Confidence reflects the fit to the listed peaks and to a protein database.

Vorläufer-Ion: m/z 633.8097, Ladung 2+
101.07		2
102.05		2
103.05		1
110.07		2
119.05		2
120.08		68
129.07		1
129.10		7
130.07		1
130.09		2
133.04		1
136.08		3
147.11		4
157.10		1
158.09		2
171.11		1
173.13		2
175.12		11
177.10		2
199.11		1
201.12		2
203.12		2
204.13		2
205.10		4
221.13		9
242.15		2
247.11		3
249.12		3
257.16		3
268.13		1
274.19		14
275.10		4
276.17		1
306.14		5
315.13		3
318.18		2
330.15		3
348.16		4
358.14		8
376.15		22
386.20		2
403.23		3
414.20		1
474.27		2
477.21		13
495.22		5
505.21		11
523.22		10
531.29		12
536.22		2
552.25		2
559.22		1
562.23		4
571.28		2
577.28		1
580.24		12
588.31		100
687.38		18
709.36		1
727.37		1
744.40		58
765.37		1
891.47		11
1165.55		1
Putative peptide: [Gln->pyro-Glu]-QYTFGVGGAEVR
Estimated probability: 99%
Modifications: cyclisation to pyroglutamate on the N-terminus
Formula: C57H83N15O18
Calculated mass: 1265.6041 Da
Explained intensity: 89%
Bond coverage: 10 of 11
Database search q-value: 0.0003
Protein: C-reactive protein (Crp, P14847)
Observed mass: 1265.605 Da
Order not shown by the fragments: Q1-Y2
Peak assignments: 175.12 is y1; 274.19 is y2; 403.23 is y3; 474.27 is y4; 531.29 is y5; 588.31 is y6; 687.38 is y7; 744.40 is y8; 891.47 is y9; 275.10 is b2; 376.15 is b3; 523.22 is b4; 580.24 is b5; 158.09 is y1-NH3; 257.16 is y2-NH3; 386.20 is y3-NH3; 571.28 is y6-NH3; 727.37 is y8-NH3; 358.14 is b3-H2O; 505.21 is b4-H2O; 562.23 is b5-H2O; 247.11 is a2; 348.16 is a3; 495.22 is a4; 552.25 is a5; 129.07 is int(GA); 129.10 is int(GV-CO); 157.10 is int(GV); 177.10 is int(FG-CO); 205.10 is int(FG); 221.13 is int(TF-CO); 249.12 is int(TF); 306.14 is int(TFG); 315.13 is int(GGAE); 101.07 is Q immonium; 102.05 is E immonium; 120.08 is F immonium; 136.08 is Y immonium

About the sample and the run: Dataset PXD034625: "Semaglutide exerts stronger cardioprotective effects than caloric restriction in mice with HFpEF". Organism of origin: Mus musculus. The sample: material: blood plasma. Digestion enzyme: trypsin. Fragment ions were generated by HCD.